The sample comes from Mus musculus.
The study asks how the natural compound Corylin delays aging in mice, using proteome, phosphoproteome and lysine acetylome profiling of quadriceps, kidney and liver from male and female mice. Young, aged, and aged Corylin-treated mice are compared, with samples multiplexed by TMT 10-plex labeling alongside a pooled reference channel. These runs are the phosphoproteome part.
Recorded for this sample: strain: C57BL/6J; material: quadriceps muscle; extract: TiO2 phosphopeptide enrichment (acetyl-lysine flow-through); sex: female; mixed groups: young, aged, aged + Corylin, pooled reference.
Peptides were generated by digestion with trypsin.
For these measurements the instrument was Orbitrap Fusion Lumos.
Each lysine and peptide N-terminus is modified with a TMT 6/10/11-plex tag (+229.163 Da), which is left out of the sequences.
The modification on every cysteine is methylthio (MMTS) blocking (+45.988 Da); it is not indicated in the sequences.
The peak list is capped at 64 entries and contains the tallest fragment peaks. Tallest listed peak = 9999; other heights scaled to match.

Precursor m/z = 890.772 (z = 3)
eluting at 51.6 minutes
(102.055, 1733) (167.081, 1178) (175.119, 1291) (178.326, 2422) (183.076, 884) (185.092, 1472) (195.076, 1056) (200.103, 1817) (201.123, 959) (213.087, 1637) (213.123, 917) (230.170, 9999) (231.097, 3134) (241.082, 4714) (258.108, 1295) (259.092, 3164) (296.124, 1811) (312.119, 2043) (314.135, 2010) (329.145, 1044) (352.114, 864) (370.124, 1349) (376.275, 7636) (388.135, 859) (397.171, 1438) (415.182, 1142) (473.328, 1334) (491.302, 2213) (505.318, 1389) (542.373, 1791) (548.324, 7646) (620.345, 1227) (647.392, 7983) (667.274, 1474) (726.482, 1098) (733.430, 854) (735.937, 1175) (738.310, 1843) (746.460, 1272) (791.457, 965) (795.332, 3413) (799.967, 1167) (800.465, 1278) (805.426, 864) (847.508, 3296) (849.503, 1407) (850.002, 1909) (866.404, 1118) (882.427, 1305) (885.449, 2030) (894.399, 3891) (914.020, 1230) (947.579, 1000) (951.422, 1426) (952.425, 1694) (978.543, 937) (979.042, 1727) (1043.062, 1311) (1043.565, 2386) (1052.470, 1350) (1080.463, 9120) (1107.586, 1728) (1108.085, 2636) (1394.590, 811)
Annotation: y1 (376.275) | y2 (491.302) | y3 (548.324) | y4 (647.392) | y5 (746.460) | y6 (847.508) | b4 (667.274) | b5 (738.310) | b6 (795.332) | b7 (894.399) | b8 (951.422) | b9 (1080.463) | a7 (866.404) | a9 (1052.470) | internal EPS-H2O (296.124) | internal EPS (314.135) | internal PSET (415.182) | imm(E) (102.055) | cleaved tag (230.170) | b8 13C (952.425)
Peptide call: CSNSAGVGEPSETTEVTVVGDK
ID confidence: almost certain, 99%
Could also be: none in contention
Modifications: only the fixed ones
Elemental formula: C104[13C]8H186N26[15N]2O42S2
Theoretical neutral mass: 2669.2930 Da
Share of listed intensity explained: 52%
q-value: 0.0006
Taxon: Mus musculus